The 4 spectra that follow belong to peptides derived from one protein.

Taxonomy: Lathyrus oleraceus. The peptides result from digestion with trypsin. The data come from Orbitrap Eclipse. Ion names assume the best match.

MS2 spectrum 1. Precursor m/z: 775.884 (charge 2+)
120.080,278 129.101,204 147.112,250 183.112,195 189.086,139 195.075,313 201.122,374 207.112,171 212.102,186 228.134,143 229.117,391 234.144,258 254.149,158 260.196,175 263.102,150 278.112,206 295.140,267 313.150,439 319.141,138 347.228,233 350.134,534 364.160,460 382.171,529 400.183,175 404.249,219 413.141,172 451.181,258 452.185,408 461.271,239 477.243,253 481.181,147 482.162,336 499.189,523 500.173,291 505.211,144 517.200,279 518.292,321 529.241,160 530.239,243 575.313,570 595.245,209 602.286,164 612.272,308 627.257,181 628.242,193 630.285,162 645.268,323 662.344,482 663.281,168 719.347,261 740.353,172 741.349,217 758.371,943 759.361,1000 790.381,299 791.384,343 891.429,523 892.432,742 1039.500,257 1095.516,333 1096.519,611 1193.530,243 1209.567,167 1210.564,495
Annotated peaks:
y1: 147.112
y2: 234.144
y4: 477.243
y6: 719.347
y7: 790.381
y8: 891.429
y10: 1095.516
y11: 1209.567
b2: 229.117
y1-H2O: 129.101
a2: 201.122
imm(F): 120.080
Possible peptides:
- LDINGFTANQGWSK [very strong]

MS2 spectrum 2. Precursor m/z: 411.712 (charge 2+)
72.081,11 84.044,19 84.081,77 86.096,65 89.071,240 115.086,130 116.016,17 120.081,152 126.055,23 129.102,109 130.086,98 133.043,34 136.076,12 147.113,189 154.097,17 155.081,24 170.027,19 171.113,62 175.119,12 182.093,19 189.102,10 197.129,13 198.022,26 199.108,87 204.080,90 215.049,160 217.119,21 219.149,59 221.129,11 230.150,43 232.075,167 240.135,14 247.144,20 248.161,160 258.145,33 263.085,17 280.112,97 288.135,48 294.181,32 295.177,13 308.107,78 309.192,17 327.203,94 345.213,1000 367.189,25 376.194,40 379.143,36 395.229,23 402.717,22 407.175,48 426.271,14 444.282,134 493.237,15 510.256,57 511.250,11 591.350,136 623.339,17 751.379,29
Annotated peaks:
y1: 147.113
y2: 248.161
y3: 345.213
y4: 444.282
y5: 591.350
y6: 751.379
y6++: 376.194
b2: 232.075
b3: 379.143
y1-H2O: 129.102
y1-NH3: 130.086
y2-H2O: 230.150
y3-H2O: 327.203
y4-H2O: 426.271
y6-H2O++: 367.189
a2: 204.080
PT-CO internal: 171.113
VP internal: 197.129
PT internal: 199.108
FV-CO internal: 219.149
FV internal: 247.144
C(+57.02)F-CO internal: 280.112
C(+57.02)F internal: 308.107
C(+57.02)FV internal: 407.175
imm(V): 72.081
imm(K-NH3): 84.081
imm(F): 120.081
imm(C(cam)): 133.043
Possible peptides:
- AC(+57.02)FVPTK [very strong]

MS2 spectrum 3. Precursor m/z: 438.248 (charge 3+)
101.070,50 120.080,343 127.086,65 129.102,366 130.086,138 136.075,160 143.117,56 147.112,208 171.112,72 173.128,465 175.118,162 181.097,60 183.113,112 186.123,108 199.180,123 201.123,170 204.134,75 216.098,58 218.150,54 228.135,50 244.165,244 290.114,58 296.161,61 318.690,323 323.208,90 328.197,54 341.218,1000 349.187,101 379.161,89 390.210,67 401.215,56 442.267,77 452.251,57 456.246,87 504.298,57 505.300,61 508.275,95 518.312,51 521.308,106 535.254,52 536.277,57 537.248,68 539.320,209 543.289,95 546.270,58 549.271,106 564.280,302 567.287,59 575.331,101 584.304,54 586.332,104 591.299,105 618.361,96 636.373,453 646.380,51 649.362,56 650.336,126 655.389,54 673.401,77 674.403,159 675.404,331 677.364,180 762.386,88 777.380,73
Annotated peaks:
y1: 147.112
y2: 244.165
y3: 341.218
y3++: 171.112
y4: 442.267
y5: 539.320
y6: 636.373
y6++: 318.690
b2: 186.123
b3: 349.187
b6: 564.280
b7: 677.364
y1-H2O: 129.102
y1-NH3: 130.086
y3-H2O: 323.208
y5-H2O: 521.308
y6-H2O: 618.361
b6-H2O: 546.270
SGA internal: 216.098
PPT internal: 296.161
YSGA internal: 379.161
imm(Y): 136.075
Possible peptides:
- GKYSGALPPTPPK [very strong]

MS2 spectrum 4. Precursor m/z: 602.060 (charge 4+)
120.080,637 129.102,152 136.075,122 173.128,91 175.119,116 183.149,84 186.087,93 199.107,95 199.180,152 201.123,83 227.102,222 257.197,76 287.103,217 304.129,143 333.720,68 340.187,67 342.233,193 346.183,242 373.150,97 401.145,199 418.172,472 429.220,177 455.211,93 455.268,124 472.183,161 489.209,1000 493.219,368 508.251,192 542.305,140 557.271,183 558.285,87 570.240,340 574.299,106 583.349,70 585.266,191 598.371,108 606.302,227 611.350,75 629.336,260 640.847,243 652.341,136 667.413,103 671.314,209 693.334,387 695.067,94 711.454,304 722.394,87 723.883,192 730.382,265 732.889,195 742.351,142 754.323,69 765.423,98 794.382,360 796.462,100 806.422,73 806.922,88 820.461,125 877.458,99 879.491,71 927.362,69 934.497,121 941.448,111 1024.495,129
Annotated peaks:
y1: 175.119
y3: 346.183
y4: 493.219
y5: 606.302
y6: 693.334
y7: 794.382
y8: 941.448
b2: 257.197
b2++: 129.102
b5: 598.371
b6: 711.454
b11++: 640.847
b13++: 732.889
b14++: 806.422
y4-CH4SO: 429.220
y5-CH4SO: 542.305
y6-CH4SO: 629.336
y7-CH4SO: 730.382
y8-CH4SO: 877.458
b13-H2O++: 723.883
IPE internal: 340.187
PEID internal: 455.211
PPFI internal: 455.268
PEIDD internal: 570.240
imm(F): 120.080
b14++ iso1: 806.922
Possible peptides:
- KKPPFIPEIDDPSFTSLM(+15.99)GNR [very strong]

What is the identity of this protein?
Rieske domain-containing protein (KIW84_071846, A0A9D4VJC8, Pisum sativum).

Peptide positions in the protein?
KKPPFIPEIDDPSFTSLMGNR (215-235), LDINGFTANQGWSK (286-299), ACFVPTK (402-408), GKYSGALPPTPPK (432-444).

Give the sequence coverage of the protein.
55 of 534 amino acid residues (10%).